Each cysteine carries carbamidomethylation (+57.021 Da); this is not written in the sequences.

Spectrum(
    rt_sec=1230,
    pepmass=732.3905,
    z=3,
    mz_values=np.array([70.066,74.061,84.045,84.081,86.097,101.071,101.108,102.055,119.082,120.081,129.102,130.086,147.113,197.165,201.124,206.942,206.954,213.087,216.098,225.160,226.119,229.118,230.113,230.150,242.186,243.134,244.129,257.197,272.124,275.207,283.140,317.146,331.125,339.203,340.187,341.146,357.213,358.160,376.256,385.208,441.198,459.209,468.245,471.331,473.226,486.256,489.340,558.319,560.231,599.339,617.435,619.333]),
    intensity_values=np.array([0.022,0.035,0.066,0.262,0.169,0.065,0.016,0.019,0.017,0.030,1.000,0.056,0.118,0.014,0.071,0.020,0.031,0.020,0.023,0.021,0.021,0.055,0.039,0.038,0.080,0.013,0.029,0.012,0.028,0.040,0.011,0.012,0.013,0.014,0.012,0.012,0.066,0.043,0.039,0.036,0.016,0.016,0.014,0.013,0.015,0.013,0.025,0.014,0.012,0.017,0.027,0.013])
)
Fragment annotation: 74.06 (y1++); 84.05 (immonium E-H2O); 84.08 (immonium K-NH3); 86.10 (immonium L/I); 101.07 (immonium Q); 101.11 (immonium K); 102.06 (immonium E); 120.08 (immonium F); 129.10 (y1-H2O); 130.09 (y1-NH3); 147.11 (y1); 225.16 (b2-NH3); 242.19 (b2); 257.20 (y2-H2O); 275.21 (y2); 317.15 (int TQS); 331.13 (int SQD); 339.20 (b3-H2O); 340.19 (b3-NH3); 357.21 (b3); 358.16 (int DLE); 376.26 (y3); 459.21 (int DLET); 471.33 (y4-H2O); 486.26 (int KDLE); 489.34 (y4); 599.34 (b5); 617.44 (y5)
Plausible peptides:
1) LKDLETQSQDGTFDKLTKK (prob. 0.90)
Modifications: none; Chemical formula: C95H159N25O34; Error: +0.7 ppm; Explained intensity: 80%; Bonds covered: 8 of 18; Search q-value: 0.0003

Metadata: Proteins were cut into peptides with trypsin. The peptides were measured on Q Exactive HF.